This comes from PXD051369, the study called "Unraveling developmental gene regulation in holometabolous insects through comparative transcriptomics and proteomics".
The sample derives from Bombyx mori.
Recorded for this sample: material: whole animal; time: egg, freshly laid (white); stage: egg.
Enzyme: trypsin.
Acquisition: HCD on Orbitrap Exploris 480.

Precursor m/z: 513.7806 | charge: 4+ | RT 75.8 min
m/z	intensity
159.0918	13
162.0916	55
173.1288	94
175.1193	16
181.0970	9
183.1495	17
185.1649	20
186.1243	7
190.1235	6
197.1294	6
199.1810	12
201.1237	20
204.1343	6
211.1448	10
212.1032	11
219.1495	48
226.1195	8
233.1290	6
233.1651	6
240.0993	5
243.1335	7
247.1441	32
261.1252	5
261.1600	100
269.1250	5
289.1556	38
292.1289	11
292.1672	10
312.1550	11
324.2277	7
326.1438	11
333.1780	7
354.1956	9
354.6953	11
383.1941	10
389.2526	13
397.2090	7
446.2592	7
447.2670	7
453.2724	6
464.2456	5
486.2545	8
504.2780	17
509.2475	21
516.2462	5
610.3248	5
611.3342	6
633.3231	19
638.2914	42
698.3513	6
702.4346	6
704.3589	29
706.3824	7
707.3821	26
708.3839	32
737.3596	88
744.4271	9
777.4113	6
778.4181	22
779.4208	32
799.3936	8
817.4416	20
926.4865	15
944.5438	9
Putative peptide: SIYKPILEYQLAEDGGKK
Estimated confidence: 90%
Modified residues: none
Monoisotopic mass: 2051.0939 Da
Precursor mass error: -0.3 ppm
Share of listed intensity explained: 22%
Backbone bonds with an ion: 7 of 17
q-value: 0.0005
Order not shown by the fragments: S1-I2, Y3-E8, Y9-Q10, G15-K18
Peak identities:
a2	173.13
y7	704.36
b2	201.12
y8	817.44
y6	633.32
y5	504.28
y16++	926.49
y4	389.25
b8	944.54
internal PIL	324.23
internal PILE	453.27
y9-H2O++	464.25
Probable co-eluting peptide: VFAPYLEGK [z=2] - y2 204.13, b2 247.14, y3 333.18, y4 446.26, y6 706.38, y7 777.41